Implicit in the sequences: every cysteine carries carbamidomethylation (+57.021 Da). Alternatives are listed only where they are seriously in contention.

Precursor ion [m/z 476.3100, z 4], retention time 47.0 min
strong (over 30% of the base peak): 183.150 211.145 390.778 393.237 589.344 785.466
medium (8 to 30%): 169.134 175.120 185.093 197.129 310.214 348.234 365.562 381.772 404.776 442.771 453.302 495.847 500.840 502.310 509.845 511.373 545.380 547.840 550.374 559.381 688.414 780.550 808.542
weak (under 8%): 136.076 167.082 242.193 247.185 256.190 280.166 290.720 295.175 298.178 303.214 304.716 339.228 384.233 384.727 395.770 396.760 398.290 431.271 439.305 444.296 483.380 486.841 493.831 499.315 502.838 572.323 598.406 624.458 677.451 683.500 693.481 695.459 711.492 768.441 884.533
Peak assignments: {"175.12": "y1", "303.21": "y2", "431.27": "y3", "502.31": "y4", "589.34": "y5", "295.18": "y5++", "688.41": "y6", "785.47": "y7", "393.24": "y7++", "884.53": "y8", "442.77": "y8++", "499.32": "y9++", "547.84": "y10++", "365.56": "y10+++", "398.29": "b3", "511.37": "b4", "256.19": "b4++", "304.72": "b5++", "695.46": "b6", "348.23": "b6++", "808.54": "b7", "404.78": "b7++", "453.30": "b8++", "509.85": "b9++", "559.38": "b10++", "572.32": "y5-NH3", "768.44": "y7-NH3", "384.23": "y7-H2O++", "384.73": "y7-NH3++", "247.19": "b4-H2O++", "677.45": "b6-H2O", "339.23": "b6-H2O++", "395.77": "b7-H2O++", "444.30": "b8-H2O++", "500.84": "b9-H2O++", "550.37": "b10-H2O++", "483.38": "a4", "780.55": "a7", "167.08": "internal PS-H2O", "169.13": "internal VP-CO", "183.15": "internal LP-CO", "185.09": "internal PS", "197.13": "internal VP", "211.15": "internal LP", "280.17": "internal LPS-H2O", "298.18": "internal LPS", "310.21": "internal PLV"}
ID: RLKLPSIPLVPVSAQKR
Confidence: 0.90
Lower-ranked matches: n/a
Monoisotopic mass: 1901.1938 Da; Matched intensity: 85%; Bonds covered: 14 of 16; Protein match: Mitochondrial import receptor subunit TOM34 (TOMM34, Q15785); Protein positions: 141-157; Species: Homo sapiens; Observed mass: 1901.211 Da

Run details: organism=Homo sapiens. The technique used to fragment the peptides was HCD.